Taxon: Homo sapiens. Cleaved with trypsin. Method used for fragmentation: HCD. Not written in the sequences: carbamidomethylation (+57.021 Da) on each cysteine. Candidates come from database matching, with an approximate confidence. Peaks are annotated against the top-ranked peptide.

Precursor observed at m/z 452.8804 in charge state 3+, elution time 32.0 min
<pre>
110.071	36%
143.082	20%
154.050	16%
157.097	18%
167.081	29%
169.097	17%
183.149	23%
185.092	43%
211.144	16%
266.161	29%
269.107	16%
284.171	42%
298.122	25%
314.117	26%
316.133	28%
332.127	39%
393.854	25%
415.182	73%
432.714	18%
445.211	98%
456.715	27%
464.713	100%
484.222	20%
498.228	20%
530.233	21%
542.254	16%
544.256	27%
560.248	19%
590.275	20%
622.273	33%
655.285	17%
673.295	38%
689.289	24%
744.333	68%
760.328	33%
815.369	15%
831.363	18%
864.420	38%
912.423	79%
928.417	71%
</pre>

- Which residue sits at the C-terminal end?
  The residue is lysine (K).

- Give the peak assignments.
  y2 at 284.171 | y4 at 544.256 | y5 at 673.295 | y6 at 744.333 | y7 at 815.369 | y8 at 912.423 | y8++ at 456.715 | y9++ at 530.233 | y11++ at 622.273 | b2 at 211.144 | b4 at 445.211 | y2-H2O at 266.161 | y5-H2O at 655.285 | y11-CH4SO++ at 590.275 | a2 at 183.149 | int AA at 143.082 | int PS-CO at 157.097 | int PS-H2O at 167.081 | int PA at 169.097 | int PS at 185.092 | int MH at 269.107 | int PSM[Oxidation]-H2O at 314.117 | int M[Oxidation]PA at 316.133 | int PSM[Oxidation] at 332.127 | imm H at 110.071

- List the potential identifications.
  - LPSM[Oxidation]PAAEEMHK, 0.90
- LPSMPAAEEM[Oxidation]HK, 0.05
The site of the modification is ambiguous.

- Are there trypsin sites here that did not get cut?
  None.

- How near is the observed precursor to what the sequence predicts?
  The calculated value is m/z 452.8811, and the resulting error is -1.5 ppm.

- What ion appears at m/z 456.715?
  What appears at m/z 456.715 is y8++, namely the last 8 residues (PAAEEMHK), charge 2+.

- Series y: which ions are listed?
  y2, y4, y5, y6, y7, y8, y9 and y11.